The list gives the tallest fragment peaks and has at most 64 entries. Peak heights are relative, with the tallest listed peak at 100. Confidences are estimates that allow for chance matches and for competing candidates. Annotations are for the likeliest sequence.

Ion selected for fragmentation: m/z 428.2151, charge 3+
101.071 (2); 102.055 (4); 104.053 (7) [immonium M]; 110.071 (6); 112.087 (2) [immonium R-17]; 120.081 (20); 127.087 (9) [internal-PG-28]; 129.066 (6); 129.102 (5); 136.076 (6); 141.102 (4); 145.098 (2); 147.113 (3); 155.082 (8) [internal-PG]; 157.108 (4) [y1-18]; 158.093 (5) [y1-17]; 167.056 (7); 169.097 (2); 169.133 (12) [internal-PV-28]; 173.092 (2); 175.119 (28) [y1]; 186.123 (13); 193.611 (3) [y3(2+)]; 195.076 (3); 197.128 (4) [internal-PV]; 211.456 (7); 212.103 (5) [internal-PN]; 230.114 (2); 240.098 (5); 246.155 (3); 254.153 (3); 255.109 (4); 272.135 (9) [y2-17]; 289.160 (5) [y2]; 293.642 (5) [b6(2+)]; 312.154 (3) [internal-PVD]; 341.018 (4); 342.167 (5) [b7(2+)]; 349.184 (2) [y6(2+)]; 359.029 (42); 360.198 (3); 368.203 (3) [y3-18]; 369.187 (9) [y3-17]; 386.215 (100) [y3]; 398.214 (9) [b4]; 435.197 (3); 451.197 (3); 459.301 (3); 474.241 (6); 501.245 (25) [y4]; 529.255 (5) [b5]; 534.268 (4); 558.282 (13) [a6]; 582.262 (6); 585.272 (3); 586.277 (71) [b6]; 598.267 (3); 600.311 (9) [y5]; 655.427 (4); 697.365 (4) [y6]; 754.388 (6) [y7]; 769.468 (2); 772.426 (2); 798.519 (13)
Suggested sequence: RPGSMGPVDPNR
ID confidence: confident
Close rivals: none found
Mods: none
Cleavages seen: 8 of 11
Protein's organism: Bacillus subtilis
Residues the ladder does not order: R1-S4

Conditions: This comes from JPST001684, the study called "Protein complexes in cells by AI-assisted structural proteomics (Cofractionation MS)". Sample organism: Bacillus subtilis subsp. subtilis str. 168. Sample details: strain: 168. The protease used was trypsin. Spectrometer: Q Exactive.